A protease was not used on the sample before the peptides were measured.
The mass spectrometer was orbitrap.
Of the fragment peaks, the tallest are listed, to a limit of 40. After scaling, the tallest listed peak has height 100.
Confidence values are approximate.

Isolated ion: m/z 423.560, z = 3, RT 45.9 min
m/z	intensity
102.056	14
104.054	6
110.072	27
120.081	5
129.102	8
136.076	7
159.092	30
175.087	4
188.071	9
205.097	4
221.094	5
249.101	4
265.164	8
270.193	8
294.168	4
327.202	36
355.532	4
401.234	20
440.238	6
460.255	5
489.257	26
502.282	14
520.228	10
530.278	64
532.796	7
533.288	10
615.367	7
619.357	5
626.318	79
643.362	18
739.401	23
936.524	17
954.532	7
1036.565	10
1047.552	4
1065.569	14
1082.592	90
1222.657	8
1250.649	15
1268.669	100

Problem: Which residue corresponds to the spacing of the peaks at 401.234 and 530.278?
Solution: Taking the difference yields 129.044, in agreement with glutamate (E), residue mass 129.043.

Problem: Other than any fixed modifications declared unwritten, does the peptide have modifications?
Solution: No, nothing to report.

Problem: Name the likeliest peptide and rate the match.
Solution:
1. RLMELHRQW (secure)

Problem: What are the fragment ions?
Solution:
- immonium E, 102.056
- immonium M, 104.054
- immonium H, 110.072
- immonium W, 159.092
- y1, 205.097
- b2, 270.193
- internal HR, 294.168
- b3, 401.234
- b7-NH3(2+), 460.255
- y3, 489.257
- a4, 502.282
- b4, 530.278
- b8(2+), 532.796
- a5, 615.367
- y4, 626.318
- b5, 643.362
- y5, 739.401
- b7, 936.524
- b8-NH3, 1047.552
- precursor, 1268.669

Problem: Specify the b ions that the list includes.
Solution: b2, b3, b4, b5, b7 and b8.

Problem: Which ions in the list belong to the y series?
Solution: y1, y3, y4 and y5.